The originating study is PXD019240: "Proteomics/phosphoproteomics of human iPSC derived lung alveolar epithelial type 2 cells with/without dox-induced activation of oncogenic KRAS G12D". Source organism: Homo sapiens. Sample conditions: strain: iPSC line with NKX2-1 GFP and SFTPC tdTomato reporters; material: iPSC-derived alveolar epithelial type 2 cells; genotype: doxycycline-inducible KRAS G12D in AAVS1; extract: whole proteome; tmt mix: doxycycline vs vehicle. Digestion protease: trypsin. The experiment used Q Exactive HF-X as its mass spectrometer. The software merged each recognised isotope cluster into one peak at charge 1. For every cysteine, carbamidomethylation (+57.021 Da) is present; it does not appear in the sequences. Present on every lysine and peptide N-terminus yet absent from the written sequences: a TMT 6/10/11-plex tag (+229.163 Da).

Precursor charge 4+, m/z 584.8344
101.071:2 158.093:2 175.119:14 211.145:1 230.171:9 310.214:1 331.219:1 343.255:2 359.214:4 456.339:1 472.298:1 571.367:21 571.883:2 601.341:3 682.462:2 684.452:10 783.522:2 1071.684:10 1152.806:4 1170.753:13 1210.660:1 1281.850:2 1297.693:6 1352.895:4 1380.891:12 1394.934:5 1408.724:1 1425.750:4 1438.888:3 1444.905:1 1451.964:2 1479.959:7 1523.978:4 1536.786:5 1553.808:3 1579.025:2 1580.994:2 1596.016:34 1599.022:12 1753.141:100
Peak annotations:
mz,ion
571.367,b3
175.119,y1
684.452,b4
230.171,cleaved tag
1297.693,y8
1536.786,y10-NH3
1425.750,y9
1553.808,y10
783.522,b5
343.255,b1
101.071,imm Q
158.093,y1-NH3
1408.724,y9-NH3
1210.660,y7
456.339,b2
Peptide: LLDLVQQSCNYKQLR (prob. 0.99)
Mods: only the fixed ones; Chemical formula: C97[13C]8H176N26[15N]2O29S; Monoisotopic mass: 2335.3088 Da; Precursor mass error: -0.1 ppm; Bond coverage: 9 of 14; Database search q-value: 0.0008; Residues whose order the peaks leave open: C9-L14